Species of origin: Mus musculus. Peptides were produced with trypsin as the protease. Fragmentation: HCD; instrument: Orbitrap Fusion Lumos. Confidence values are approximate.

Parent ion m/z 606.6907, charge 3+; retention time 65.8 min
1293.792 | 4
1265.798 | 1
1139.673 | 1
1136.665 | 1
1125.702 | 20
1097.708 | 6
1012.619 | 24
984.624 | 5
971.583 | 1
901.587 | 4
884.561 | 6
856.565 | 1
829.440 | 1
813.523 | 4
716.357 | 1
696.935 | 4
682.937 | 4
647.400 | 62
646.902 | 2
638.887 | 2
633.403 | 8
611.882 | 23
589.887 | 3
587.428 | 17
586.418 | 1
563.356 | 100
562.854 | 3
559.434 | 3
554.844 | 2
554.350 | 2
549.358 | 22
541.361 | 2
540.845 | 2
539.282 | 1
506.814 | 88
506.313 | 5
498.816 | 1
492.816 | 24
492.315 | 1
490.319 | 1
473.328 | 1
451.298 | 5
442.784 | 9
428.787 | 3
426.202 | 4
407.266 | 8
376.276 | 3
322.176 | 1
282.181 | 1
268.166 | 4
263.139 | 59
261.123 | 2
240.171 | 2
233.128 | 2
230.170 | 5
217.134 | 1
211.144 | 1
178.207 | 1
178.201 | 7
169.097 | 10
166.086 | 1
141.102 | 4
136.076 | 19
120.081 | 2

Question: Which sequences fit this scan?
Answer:
  [TMT6plex]-K[TMT6plex]PEAQLPAVYPF	0.99

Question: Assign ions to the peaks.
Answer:
166.086: y1 +F
263.139: y2 +P
426.202: y3 +Y
587.428: b1 +[TMT6plex]-K[TMT6plex]
813.523: b3 +PE
407.266: b3^2+
884.561: b4 +A
442.784: b4^2+
1012.619: b5 +Q
506.814: b5^2+
1125.702: b6 +L
563.356: b6^2+
611.882: b7^2+ +P
1293.792: b8 +A
647.400: b8^2+
696.935: b9^2+ +V
554.350: b6-H2O^2+
554.844: b6-NH3^2+
638.887: b8-NH3^2+
559.434: a1
856.565: a4
984.624: a5
1097.708: a6
1265.798: a8
141.102: PA-CO internal
169.097: PA internal
211.144: LP internal
233.128: YP-CO internal
261.123: YP internal
268.166: PAV internal
282.181: LPA internal
539.282: PEAQL internal
120.081: F immonium
136.076: Y immonium
230.170: intact tag

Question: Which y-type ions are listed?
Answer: y1, y2 and y3.

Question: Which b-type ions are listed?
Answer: b1, b3, b4, b5, b6, b7, b8 and b9.